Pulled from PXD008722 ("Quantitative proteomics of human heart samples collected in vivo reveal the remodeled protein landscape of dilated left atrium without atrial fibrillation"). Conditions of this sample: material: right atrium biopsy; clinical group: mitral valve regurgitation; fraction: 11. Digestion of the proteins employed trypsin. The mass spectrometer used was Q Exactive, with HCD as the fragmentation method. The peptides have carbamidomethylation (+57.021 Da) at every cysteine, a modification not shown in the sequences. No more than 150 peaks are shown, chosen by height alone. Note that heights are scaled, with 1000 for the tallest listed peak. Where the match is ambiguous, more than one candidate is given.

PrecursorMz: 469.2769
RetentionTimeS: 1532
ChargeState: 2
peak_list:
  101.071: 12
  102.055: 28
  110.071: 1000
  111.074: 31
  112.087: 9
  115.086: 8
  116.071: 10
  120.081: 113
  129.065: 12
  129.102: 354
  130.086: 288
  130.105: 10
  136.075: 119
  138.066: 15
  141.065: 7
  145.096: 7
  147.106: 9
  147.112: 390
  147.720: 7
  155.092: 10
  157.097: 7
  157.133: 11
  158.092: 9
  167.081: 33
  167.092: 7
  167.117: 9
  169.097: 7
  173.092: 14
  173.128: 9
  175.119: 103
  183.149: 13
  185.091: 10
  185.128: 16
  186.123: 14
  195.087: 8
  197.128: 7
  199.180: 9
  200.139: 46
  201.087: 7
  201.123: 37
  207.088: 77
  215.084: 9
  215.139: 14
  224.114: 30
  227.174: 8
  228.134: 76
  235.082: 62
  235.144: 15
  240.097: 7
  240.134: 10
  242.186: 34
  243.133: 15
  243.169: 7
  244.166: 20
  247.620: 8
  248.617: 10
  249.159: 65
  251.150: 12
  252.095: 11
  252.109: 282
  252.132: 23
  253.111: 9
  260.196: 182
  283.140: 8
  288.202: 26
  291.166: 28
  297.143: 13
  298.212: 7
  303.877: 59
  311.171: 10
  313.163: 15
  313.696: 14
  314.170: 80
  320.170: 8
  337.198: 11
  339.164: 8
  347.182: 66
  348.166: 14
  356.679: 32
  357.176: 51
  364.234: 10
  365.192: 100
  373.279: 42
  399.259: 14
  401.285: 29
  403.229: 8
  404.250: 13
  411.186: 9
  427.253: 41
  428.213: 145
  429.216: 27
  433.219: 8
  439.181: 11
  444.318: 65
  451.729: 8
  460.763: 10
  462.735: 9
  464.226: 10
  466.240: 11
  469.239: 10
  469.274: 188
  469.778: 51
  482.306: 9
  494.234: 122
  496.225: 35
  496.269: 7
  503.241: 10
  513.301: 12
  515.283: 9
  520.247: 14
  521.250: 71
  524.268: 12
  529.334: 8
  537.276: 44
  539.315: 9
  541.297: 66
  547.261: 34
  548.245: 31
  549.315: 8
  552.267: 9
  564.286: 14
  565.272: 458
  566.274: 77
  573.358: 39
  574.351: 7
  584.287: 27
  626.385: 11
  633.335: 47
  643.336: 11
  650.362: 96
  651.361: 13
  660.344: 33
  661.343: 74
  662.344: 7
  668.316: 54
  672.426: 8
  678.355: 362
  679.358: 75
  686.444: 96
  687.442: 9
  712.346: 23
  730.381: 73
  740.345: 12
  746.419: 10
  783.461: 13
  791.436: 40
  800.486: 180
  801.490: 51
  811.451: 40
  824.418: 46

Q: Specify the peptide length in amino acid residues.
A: 8 amino acid residues.

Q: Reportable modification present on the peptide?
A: The answer is yes: deamidation on Q4.

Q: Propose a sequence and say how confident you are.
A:
* HNIQ[Deamidated]ALLK, confident

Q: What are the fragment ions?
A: 110.071 [imm(H)]; 565.272 [b5+]; 147.112 [y1+]; 678.355 [b6+]; 129.102 [y1-H2O+]; 130.086 [y1-NH3+]; 252.109 [b2+]; 469.274 [precursor++]; 260.196 [y2+]; 800.486 [y7+]; 428.213 [internal-NIQ[Deamidated]A]; 494.234 [b4+]; 365.192 [b3+]; 686.444 [y6+]; 650.362 [a6+]; 314.170 [internal-IQ[Deamidated]A]; 566.274 [b5+ iso1]; 228.134 [internal-NI]; 679.358 [b6+ iso1]; 347.182 [b3-H2O+]; 444.318 [y4+]; 235.082 [b2-NH3+]; 801.490 [y7+ iso1]; 357.176 [internal-NIQ[Deamidated]]; 469.778 [precursor++ iso1]; 200.139 [internal-NI-CO]; 537.276 [a5+]; 373.279 [y3+]; 427.253 [internal-IQ[Deamidated]AL]; 791.436 [b7+]; 573.358 [y5+]; 547.261 [b5-H2O+]; 242.186 [y2-H2O+]; 660.344 [b6-H2O+]; 548.245 [b5-NH3+]; 111.074 [imm(H) iso1]; 224.114 [a2+]; 429.216 [internal-NIQ[Deamidated]A iso1]; 185.128 [internal-AL]; 243.133 [internal-IQ[Deamidated]]; 173.092 [internal-Q[Deamidated]A-CO]; 348.166 [b3-NH3+]; 215.139 [internal-IQ[Deamidated]-CO]; 651.361 [a6+ iso1]; 783.461 [y7-NH3+]; 337.198 [a3+]; 157.133 [internal-AL-CO]; 466.240 [a4+]; 460.763 [precursor-NH3++]; 130.105 [y1-H2O+ iso1]; 687.442 [y6+ iso1]; 253.111 [b2+ iso1]; 199.180 [internal-LL-CO]; 247.620 [b4++]; 227.174 [internal-LL]; 283.140 [b5++]; 201.087 [internal-Q[Deamidated]A]; 298.212 [internal-ALL]; 243.169 [y2-NH3+]

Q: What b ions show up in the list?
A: b2, b3, b4, b5, b6 and b7.

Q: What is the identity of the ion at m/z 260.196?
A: You are looking at y2+ at m/z 260.196, which corresponds to the last 2 residues (LK), charge 1+.